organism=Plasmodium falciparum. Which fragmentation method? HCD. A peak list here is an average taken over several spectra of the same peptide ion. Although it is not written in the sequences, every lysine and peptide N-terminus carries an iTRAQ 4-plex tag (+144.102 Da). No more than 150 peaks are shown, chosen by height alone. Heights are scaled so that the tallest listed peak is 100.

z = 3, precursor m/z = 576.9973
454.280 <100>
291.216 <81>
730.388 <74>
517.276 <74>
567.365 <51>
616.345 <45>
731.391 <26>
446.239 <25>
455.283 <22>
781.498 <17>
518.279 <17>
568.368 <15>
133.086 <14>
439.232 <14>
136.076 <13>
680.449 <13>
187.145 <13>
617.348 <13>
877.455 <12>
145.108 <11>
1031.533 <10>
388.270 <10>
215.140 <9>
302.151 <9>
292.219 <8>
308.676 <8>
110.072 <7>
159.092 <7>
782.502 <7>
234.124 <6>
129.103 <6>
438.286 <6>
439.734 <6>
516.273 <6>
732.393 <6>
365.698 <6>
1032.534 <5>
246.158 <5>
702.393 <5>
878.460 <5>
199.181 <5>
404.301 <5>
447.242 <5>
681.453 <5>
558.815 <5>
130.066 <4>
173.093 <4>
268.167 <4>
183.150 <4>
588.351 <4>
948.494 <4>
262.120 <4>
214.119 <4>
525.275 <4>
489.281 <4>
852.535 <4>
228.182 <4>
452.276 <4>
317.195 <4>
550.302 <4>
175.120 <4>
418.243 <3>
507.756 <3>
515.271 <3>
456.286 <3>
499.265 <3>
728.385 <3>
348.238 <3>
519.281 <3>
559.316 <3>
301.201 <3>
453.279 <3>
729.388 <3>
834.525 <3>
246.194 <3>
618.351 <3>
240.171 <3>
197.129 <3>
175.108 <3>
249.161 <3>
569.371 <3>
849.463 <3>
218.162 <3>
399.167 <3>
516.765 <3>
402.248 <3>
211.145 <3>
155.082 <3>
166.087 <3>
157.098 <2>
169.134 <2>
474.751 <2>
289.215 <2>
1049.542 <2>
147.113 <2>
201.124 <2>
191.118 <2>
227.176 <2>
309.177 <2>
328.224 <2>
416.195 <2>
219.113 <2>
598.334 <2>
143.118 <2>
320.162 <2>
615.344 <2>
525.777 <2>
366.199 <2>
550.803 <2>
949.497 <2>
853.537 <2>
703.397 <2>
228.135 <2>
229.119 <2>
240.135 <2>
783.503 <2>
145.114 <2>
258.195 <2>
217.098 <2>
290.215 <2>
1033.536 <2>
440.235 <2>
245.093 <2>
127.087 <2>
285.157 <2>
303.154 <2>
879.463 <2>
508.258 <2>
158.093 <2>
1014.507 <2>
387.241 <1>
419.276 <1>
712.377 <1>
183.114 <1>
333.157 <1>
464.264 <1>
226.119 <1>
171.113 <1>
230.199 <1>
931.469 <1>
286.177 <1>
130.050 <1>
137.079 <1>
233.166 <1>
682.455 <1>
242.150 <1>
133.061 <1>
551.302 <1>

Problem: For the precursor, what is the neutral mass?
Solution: (m/z − 1.00728) × 3 = 1727.970 Da.

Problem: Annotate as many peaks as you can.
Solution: y1 at 291.216, y2 at 454.280, y3 at 567.365, y4 at 680.449, y5 at 781.498, y6 at 852.535, b1 at 246.158, b2 at 317.195, b3 at 446.239, b4 at 517.276, b5 at 616.345, b6 at 730.388, b7 at 877.455, b8 at 948.494, b9 at 1049.542, y6-H2O at 834.525, b4-H2O at 499.265, b5-H2O at 598.334, b6-H2O at 712.377, b8-NH3 at 931.469, b9-H2O at 1031.533, a1 at 218.162, a3 at 418.243, a4 at 489.281, a5 at 588.351, a6 at 702.393, a7 at 849.463, internal AV-CO at 143.118, internal AT-H2O at 155.082, internal AV at 171.113, internal AT at 173.093, internal TL-CO at 187.145, internal FA-CO at 191.118, internal TL-H2O at 197.129, internal LL-CO at 199.181, internal VN at 214.119, internal TL at 215.140, internal FA at 219.113, internal LL at 227.176, internal NF-CO at 234.124, internal NF at 262.120, internal ATL-H2O at 268.167, internal AVN at 285.157, internal ATL at 286.177, internal FAT-H2O at 302.151, internal FAT at 320.162, internal TLL at 328.224, internal NFA at 333.157, imm. Y at 136.076, tag ion at 145.108, imm. Y iso1 at 137.079, y1 iso1 at 292.219, internal FAT-H2O iso1 at 303.154, b3 iso1 at 447.242, y2 iso1 at 455.283, y2 iso2 at 456.286, b4 iso1 at 518.279, b4 iso2 at 519.281, y3 iso1 at 568.368, y3 iso2 at 569.371, b5 iso1 at 617.348, b5 iso2 at 618.351, y4 iso1 at 681.453, y4 iso2 at 682.455, a6 iso1 at 703.397, b6 iso1 at 731.391, b6 iso2 at 732.393, y5 iso1 at 782.502, y5 iso2 at 783.503, y6 iso1 at 853.537, b7 iso1 at 878.460, b7 iso2 at 879.463, b8 iso1 at 949.497, b9-H2O iso1 at 1032.534, b9-H2O iso2 at 1033.536

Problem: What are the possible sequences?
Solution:
1) TAEAVNFATLLYK | very high

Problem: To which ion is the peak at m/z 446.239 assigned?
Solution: The peak at m/z 446.239 is the ion b3, which here means the first 3 residues (TAE), charge 1+.

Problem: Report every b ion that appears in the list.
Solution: b1, b2, b3, b4, b5, b6, b7, b8 and b9.

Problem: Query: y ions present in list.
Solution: y1, y2, y3, y4, y5 and y6.